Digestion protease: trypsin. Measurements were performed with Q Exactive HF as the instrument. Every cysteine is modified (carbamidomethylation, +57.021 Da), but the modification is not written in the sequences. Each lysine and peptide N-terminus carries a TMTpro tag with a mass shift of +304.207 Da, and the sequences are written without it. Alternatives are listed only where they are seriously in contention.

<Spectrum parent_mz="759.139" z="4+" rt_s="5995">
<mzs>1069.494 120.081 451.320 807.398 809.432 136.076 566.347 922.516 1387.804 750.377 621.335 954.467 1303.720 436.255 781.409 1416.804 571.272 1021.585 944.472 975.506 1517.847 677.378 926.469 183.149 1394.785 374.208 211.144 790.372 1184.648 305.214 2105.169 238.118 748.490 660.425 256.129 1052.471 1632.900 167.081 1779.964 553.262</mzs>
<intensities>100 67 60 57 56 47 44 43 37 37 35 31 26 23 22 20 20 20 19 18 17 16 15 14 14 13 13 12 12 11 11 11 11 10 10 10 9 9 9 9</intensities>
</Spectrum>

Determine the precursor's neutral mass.
Neutral mass = 4 × (m/z − 1.00728) = 3032.527 Da.

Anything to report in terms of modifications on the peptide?
Negative.

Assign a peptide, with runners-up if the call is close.
MANEGFDPSALSDPLYVLDQDK
How sure: 99%
Other contenders: none found

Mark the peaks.
120.081 → Imm-F
136.076 → Imm-Y
183.149 → PL-CO internal
211.144 → PL internal
238.118 → PSA-H2O internal
256.129 → PSA internal
305.214 → tag ion
374.208 → PLY internal
436.255 → b1
451.320 → y1
566.347 → y2
571.272 → PSALSD internal
621.335 → b3
677.378 → y3-NH3
750.377 → b4
790.372 → b5-NH3
807.398 → b5
809.432 → y4
922.516 → y5
926.469 → a6
954.467 → b6
1021.585 → y6
1052.471 → b7-NH3
1069.494 → b7
1184.648 → y7
1394.785 → y9

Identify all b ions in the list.
b1, b3, b4, b5, b6 and b7.

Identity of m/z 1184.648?
m/z 1184.648, ion y7, the last 7 residues (YVLDQDK), charge 1+.

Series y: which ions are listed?
y1, y2, y4, y5, y6, y7 and y9.

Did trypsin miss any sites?
Missed sites: 0.